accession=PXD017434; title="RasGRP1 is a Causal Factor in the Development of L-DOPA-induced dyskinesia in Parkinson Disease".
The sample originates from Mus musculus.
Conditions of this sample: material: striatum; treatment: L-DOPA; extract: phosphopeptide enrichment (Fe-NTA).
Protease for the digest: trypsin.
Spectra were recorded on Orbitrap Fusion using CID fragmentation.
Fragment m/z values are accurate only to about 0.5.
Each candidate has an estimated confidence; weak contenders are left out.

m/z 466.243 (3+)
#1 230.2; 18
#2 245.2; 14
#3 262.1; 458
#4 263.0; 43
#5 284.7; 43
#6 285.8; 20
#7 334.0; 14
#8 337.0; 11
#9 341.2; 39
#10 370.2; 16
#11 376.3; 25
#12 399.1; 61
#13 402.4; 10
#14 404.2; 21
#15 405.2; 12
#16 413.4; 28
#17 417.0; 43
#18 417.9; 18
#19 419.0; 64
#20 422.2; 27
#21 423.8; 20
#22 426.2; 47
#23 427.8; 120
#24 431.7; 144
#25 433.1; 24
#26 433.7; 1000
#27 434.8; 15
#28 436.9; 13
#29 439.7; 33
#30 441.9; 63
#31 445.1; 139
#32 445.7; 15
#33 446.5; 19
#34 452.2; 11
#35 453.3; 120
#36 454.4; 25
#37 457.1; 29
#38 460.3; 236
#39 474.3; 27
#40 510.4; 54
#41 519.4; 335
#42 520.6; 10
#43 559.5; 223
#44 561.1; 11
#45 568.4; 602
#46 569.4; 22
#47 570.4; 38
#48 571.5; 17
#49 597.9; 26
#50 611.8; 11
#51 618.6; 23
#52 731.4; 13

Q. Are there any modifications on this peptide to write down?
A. Yes: a TMT 6/10/11-plex tag on the N-terminus and phosphorylation on S3.

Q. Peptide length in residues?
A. It has 10 residues.

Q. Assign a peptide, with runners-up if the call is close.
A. (+229.16)-RLS(+79.97)LGSPDSR (prob. 99%)

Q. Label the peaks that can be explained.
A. 262.1 [y2], 474.3 [y4], 419.0 [b5 2+], 284.7 [b3-H3PO4 2+], 341.2 [b4-H3PO4 2+], 413.4 [b6-H3PO4 2+], 453.3 [b6-H2O 2+], 519.4 [b8-H3PO4 2+], 559.5 [b8-H2O 2+], 568.4 [b8 2+ or b3-H3PO4], 433.7 [p-H3PO4 3+], 460.3 [p-H2O 3+]

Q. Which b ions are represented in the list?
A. b5.

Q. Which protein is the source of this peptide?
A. Probable G-protein coupled receptor 162 (Gpr162, Q3UN16), residues 537 to 546.